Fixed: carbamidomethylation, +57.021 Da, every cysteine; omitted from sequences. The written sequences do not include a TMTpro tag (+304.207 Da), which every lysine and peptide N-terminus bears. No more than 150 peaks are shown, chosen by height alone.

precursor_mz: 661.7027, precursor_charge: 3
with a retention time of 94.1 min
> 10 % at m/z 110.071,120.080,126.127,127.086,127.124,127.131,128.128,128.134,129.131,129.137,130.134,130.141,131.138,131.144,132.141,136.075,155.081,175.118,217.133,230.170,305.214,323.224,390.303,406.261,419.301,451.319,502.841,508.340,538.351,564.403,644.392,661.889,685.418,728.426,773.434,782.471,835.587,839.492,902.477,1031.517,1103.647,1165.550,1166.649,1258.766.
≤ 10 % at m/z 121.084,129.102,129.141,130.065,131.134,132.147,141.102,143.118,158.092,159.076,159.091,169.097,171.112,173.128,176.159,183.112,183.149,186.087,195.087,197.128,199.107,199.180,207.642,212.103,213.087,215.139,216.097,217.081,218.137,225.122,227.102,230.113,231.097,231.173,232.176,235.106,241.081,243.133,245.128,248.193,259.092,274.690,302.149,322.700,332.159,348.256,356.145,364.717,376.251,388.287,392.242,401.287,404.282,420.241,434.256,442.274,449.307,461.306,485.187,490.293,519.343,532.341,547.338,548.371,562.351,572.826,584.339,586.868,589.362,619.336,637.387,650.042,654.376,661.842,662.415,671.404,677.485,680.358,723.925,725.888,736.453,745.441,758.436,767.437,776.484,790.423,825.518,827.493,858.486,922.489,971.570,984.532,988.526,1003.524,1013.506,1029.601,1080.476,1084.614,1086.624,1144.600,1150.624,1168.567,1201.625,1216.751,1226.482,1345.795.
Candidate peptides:
1) LPEEEEIGPFSK (confident, 99%)
Modifications: only the fixed ones
Monoisotopic mass: 1982.0858 Da
Error: +0.3 ppm
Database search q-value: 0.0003
Source protein: Transcriptional regulator ATRX (Atrx, Q61687)
Location: 999-1010
Organism: Mus musculus
Stretches of unproven order: L1-E3
Assignments: 451.319 y(1), 538.351 y(2), 685.418 y(3), 782.471 y(4), 839.492 y(5), 644.392 b(3), 773.434 b(4), 902.477 b(5), 1031.517 b(6), 1144.600 b(7), 1201.625 b(8), 1013.506 b(6)-H2O, 390.303 a(1), 745.441 a(4), 1003.524 a(6), 302.149 internal GPF, 332.159 internal PFS, 356.145 internal PEE, 485.187 internal PEEE, 120.080 imm. F, 305.214 intact tag, 126.127 tag reporter, 127.124 tag reporter, 127.131 tag reporter, 128.128 tag reporter, 128.134 tag reporter, 129.131 tag reporter, 129.137 tag reporter, 129.141 tag reporter, 130.134 tag reporter, 130.141 tag reporter, 131.134 tag reporter, 131.138 tag reporter, 131.144 tag reporter, 132.141 tag reporter, 132.147 tag reporter, 121.084 imm. F 13C

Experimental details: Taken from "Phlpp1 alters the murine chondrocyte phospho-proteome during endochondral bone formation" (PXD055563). The sample analysed here came from Mus musculus. The peptides result from digestion with trypsin. For these measurements the instrument was Orbitrap Fusion Lumos.